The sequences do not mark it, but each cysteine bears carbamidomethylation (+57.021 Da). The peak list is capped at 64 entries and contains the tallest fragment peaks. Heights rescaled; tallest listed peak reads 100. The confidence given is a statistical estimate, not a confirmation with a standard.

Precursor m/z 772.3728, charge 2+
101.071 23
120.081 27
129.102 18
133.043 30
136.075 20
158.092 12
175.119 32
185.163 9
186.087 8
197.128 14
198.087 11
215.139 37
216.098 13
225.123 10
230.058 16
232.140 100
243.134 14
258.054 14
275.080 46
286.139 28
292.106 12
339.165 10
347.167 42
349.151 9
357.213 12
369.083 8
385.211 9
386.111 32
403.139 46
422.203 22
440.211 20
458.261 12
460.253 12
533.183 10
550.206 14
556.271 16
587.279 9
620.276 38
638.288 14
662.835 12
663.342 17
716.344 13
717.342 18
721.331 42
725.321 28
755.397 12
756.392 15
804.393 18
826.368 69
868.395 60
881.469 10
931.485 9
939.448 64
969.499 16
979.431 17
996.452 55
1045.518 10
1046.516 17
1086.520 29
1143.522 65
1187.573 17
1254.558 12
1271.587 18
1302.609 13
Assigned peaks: [(120.081, "immonium F"), (136.075, "immonium Y"), (158.092, "y1-NH3"), (175.119, "y1"), (215.139, "a2"), (225.123, "b2-H2O"), (243.134, "b2"), (339.165, "b3-H2O"), (440.211, "b4-H2O"), (587.279, "b5-H2O"), (620.276, "y5-H2O"), (638.288, "y5"), (725.321, "y6"), (826.368, "y7"), (939.448, "y8"), (1086.520, "y9"), (1187.573, "y10")]
Peptide matches: {"EINTFLTSGNYER": "99%"}
PTMs: none; Formula: C67H102N18O24; Calculated monoisotopic mass: 1542.7314 Da; Intensity explained: 30%; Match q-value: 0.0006; Neutral mass: 1542.731 Da; Residues whose order the peaks leave open: E1-I2, G9-E12

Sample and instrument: The sample originates from Mus musculus. Peptides were generated by digestion with trypsin.